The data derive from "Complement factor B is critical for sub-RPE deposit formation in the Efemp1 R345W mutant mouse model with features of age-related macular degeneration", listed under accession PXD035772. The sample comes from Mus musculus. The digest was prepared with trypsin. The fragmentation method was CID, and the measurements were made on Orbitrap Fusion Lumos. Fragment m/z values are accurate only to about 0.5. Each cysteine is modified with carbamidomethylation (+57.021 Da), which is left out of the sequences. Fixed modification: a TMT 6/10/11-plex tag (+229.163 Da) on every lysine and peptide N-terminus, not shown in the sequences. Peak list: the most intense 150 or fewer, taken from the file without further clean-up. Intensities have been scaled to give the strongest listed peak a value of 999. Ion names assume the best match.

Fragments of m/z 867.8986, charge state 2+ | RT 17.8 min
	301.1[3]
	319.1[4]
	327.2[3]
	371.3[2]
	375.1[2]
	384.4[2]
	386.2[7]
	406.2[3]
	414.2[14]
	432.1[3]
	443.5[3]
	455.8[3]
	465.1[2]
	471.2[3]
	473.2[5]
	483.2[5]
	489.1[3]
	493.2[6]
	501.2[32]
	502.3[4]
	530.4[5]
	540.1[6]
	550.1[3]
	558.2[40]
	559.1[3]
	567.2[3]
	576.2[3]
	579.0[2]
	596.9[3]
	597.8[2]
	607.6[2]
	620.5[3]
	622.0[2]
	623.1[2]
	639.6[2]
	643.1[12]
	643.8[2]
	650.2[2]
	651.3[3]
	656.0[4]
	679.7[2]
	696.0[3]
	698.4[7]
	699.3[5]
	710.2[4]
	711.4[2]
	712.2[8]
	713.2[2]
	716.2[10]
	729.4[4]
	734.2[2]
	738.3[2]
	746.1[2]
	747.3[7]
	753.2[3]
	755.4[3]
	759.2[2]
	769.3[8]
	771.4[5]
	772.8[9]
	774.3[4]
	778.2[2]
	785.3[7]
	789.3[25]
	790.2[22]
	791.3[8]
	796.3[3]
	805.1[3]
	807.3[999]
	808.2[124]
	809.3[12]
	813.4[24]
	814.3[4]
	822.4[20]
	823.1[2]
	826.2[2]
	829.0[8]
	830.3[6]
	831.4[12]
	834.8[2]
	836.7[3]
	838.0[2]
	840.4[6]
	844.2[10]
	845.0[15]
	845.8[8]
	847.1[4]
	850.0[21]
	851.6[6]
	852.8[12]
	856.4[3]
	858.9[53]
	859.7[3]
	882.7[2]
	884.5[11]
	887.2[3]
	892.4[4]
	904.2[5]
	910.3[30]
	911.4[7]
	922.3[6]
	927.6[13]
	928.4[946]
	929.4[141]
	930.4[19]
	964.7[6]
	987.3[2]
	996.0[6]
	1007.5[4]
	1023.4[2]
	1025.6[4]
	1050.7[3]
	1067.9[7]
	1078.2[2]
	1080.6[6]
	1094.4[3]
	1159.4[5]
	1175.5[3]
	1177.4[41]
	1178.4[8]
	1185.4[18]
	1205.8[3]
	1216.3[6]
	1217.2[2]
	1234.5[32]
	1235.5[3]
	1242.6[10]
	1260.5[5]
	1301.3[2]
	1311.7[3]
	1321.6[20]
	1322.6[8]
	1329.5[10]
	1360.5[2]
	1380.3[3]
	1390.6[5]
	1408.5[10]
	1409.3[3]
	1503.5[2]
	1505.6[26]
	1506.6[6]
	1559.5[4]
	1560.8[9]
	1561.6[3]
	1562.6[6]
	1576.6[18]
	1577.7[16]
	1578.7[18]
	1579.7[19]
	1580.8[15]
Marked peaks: y8 (807.3), y12 (1177.4), y13 +G (1234.5), y14 +S (1321.6), b3 +PSS (501.2), b4 +G (558.2), b7 +PGT (813.4), b8 +D (928.4), y8-H2O (789.3), b8-H2O (910.3), prec-H2O++ (858.9), b3 isotope (502.3), b4 isotope (559.1), y8 isotope (808.2), b7 isotope (814.3), b8-H2O isotope (911.4), b8 isotope (929.4), y12 isotope (1178.4), y13 isotope (1235.5), y14 isotope (1322.6)
Peptide call: PSSGPGTDPCGSSSGR, probability 99%
Modifications: only the fixed ones
Error: -0.9 ppm
Bond coverage: 5 of 15
Protein: 5,6-dihydroxyindole-2-carboxylic acid oxidase (Tyrp1, P07147)
Organism: Mus musculus
Neutral mass: 1733.783 Da
Cleavage: one end was not made by the enzyme
Order taken from the database: P1-S2, P5-T7, P9-R16